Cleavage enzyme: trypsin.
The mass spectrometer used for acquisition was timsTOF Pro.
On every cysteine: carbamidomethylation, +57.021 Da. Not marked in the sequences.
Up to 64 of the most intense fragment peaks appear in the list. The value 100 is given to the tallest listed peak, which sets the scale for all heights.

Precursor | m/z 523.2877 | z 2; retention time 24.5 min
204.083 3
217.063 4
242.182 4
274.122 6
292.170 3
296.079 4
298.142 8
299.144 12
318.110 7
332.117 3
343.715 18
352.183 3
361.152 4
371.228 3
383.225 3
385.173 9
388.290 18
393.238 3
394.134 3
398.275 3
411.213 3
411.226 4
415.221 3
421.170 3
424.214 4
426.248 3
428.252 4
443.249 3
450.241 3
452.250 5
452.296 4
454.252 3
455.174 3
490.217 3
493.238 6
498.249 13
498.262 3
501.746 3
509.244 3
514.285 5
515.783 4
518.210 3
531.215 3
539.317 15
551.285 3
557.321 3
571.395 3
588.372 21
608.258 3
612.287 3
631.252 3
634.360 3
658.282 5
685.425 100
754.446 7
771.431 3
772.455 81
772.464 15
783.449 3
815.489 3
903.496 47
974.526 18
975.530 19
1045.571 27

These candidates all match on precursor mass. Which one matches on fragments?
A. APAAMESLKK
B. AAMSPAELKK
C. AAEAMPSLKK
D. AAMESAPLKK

B fits best. How many b and y ions does each candidate match? 4 for A, 11 for B, 6 for C and 8 for D.

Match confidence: 99%
Fragment assignments:
ion	m/z
b3	274.122
internal-PAE	298.142
b4	361.152
internal-ELK	371.228
internal-SPAE	385.173
y3	388.290
internal-PAEL	411.226
y8-H2O++	443.249
b9++	450.241
y8++	452.250
precursor-H2O++	514.285
internal-PAELK	539.317
y5	588.372
b7	658.282
y6	685.425
y7-H2O	754.446
y7	772.455
y8	903.496
y9	974.526
y9 M+1	975.530
precursor	1045.571